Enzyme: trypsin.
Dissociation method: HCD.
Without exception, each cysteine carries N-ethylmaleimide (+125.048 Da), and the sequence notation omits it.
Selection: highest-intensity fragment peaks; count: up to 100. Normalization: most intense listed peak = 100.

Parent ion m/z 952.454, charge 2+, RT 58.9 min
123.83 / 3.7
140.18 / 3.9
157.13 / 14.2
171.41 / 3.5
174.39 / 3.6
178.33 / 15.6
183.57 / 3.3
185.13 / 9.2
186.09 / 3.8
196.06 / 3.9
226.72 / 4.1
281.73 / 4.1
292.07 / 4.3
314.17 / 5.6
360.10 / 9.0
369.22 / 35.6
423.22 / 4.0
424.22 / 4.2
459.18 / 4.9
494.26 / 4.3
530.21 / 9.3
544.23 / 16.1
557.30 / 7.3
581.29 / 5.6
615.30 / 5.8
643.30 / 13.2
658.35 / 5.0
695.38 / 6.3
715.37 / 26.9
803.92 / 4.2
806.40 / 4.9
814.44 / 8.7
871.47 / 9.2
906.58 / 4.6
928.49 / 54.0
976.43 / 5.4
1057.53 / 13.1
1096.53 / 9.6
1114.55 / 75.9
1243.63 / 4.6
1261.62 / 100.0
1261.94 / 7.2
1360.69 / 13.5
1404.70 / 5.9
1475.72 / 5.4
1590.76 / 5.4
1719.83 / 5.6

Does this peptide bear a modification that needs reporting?
Nope.

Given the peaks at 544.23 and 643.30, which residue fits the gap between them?
The step is 99.07; valine (V) has residue mass 99.07 and matches it.

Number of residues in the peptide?
Residue count: 19.

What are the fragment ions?
157.13 a2
185.13 b2
314.17 b3
360.10 int. EDD
369.22 y3
459.18 int. EDDV
544.23 b5
557.30 y5
615.30 a6
643.30 b6
658.35 y6
715.37 y7
814.44 y8
871.47 y9
928.49 y10
976.43 b9
1057.53 y11
1096.53 y12-H2O
1114.55 y12
1243.63 y13-H2O
1261.62 y13
1360.69 y14
1475.72 y15
1590.76 y16

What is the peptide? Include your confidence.
AIEDDVFGEGGVGTSTPPR
Confidence: 0.99
Alternatives: none

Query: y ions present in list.
y3, y5, y6, y7, y8, y9, y10, y11, y12, y13, y14, y15 and y16.

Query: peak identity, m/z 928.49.
m/z 928.49 is identified as y10, representing the last 10 residues (GGVGTSTPPR), charge 1+.